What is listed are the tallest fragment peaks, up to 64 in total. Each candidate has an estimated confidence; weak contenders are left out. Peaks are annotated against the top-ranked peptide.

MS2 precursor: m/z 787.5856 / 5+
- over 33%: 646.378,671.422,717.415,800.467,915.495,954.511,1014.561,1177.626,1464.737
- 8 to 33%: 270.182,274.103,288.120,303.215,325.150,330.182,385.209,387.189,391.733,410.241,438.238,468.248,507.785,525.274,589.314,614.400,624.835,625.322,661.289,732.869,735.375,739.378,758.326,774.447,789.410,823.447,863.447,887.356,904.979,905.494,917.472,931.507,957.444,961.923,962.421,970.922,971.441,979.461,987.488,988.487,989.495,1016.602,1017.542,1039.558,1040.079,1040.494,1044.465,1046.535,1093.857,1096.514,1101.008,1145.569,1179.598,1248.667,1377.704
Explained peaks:
m/z 303.22: y(2) +KR
m/z 614.40: y(5) +PTL
m/z 671.42: y(6) +G
m/z 800.47: y(7) +E
m/z 915.50: y(8) +D
m/z 1014.56: y(9) +V
m/z 507.79: y(9)(2+)
m/z 1177.63: y(10) +Y
m/z 589.31: y(10)(2+)
m/z 1248.67: y(11) +A
m/z 624.84: y(11)(2+)
m/z 1377.70: y(12) +E
m/z 1464.74: y(13) +S
m/z 732.87: y(13)(2+)
m/z 789.41: y(14)(2+) +I
m/z 270.18: b(2) +(cam)-VL
m/z 385.21: b(3) +D
m/z 391.73: y(7)-H2O(2+)
m/z 525.27: b(5)-H2O
m/z 1096.51: b(21)-H2O(2+)
m/z 274.10: DSA internal
m/z 288.12: SEA internal
m/z 387.19: LDSA internal
Assignment: (cam)-VLDSAIANAAHNYDHSDASSLFISEAYVDEGPTLKR (doubtful)
Precursor neutral mass: 3932.892 Da

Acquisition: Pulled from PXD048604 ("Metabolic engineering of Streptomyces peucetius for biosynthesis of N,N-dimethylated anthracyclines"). The analysed material came from Streptomyces peucetius subsp. caesius. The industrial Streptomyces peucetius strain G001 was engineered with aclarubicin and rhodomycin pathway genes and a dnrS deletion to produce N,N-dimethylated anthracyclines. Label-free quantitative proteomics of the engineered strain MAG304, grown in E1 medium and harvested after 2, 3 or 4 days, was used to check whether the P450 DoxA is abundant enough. Peptides were generated by digestion with trypsin. Acquisition details: instrument Q Exactive HF, fragmentation HCD.